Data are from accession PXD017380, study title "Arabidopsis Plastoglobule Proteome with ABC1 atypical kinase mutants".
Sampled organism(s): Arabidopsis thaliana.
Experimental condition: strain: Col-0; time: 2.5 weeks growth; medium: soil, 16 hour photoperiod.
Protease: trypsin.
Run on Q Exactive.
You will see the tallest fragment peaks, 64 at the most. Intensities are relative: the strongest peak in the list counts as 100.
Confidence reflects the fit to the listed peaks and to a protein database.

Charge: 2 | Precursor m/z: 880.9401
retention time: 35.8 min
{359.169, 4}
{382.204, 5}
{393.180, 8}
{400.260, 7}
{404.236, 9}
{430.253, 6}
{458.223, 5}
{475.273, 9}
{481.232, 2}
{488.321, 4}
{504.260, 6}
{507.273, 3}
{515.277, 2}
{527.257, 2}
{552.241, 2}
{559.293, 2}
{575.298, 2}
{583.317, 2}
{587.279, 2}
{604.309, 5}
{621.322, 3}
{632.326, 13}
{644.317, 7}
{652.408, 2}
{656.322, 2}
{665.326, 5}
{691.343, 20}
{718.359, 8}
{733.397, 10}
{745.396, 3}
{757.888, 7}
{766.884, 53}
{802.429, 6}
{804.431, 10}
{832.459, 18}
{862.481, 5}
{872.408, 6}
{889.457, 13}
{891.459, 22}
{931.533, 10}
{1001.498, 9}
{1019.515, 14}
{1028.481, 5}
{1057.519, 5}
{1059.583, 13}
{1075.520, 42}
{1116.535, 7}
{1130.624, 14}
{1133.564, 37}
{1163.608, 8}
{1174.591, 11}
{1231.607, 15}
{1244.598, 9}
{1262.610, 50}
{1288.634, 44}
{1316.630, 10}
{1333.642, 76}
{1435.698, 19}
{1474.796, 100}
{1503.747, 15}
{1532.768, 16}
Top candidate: DLPFGGVGESGIGAYHGK 0.50; alternatively DLPFGGVGESGLGAYHGK 0.50
Neutral mass: 1759.866 Da
Peak assignments (top candidate): 504.260 [y4]; 575.298 [y5]; 632.326 [y6]; 745.396 [y7]; 802.429 [y8]; 889.457 [y9]; 1075.520 [y11]; 1174.591 [y12]; 1231.607 [y13]; 1288.634 [y14]; 1435.698 [y15]; 718.359 [y15(2+)]; 1532.768 [y16]; 766.884 [y16(2+)]; 587.279 [b6]; 872.408 [b9]; 1057.519 [y11-H2O]; 757.888 [y16-H2O(2+)]; 559.293 [a6]
Another precursor seems to contribute: VSAGLAENQSLSEAWAK [z=2] - 604.309 [y5]; 691.343 [y6]; 804.431 [y7]; 891.459 [y8]; 1019.515 [y9]; 1133.564 [y10]; 1262.610 [y11]; 1333.642 [y12]; 1503.747 [y14]